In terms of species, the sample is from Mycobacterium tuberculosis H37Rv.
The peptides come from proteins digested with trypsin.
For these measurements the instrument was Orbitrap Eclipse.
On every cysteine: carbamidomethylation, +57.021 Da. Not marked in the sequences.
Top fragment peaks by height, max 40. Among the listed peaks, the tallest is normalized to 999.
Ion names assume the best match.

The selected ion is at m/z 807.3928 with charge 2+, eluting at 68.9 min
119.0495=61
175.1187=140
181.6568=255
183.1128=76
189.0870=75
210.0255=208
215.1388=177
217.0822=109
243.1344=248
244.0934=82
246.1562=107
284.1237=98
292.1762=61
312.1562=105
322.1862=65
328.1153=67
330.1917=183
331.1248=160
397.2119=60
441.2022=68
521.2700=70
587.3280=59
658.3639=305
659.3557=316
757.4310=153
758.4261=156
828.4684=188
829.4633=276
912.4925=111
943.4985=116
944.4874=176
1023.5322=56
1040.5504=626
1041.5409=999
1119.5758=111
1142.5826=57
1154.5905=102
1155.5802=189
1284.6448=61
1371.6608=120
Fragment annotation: 175.1187 = y_1, 189.0870 = internal-ES-CO, 215.1388 = a_2, 217.0822 = internal-ES, 243.1344 = b_2, 244.0934 = internal-EN, 246.1562 = y_2, 284.1237 = internal-PDA, 312.1562 = b_3-H2O, 331.1248 = internal-SEN, 441.2022 = b_4-H2O, 521.2700 = y_10^2, 659.3557 = y_6, 758.4261 = y_7, 829.4633 = y_8, 944.4874 = y_9, 1023.5322 = y_10-H2O, 1041.5409 = y_10, 1155.5802 = y_11, 1284.6448 = y_12, 1371.6608 = y_13
Candidate: IESENPDAVAN[Deamidated]VQAR
Est. probability: 50%
Alternative assignments: IESENPDAVANVQ[Deamidated]AR [25%]; IESEN[Deamidated]PDAVANVQAR [15%]
The peaks do not settle the modification site.
Protein match: Meromycolate extension acyl carrier protein (acpM, P9WQF3)
Taxon: Mycobacterium tuberculosis
Neutral mass: 1612.771 Da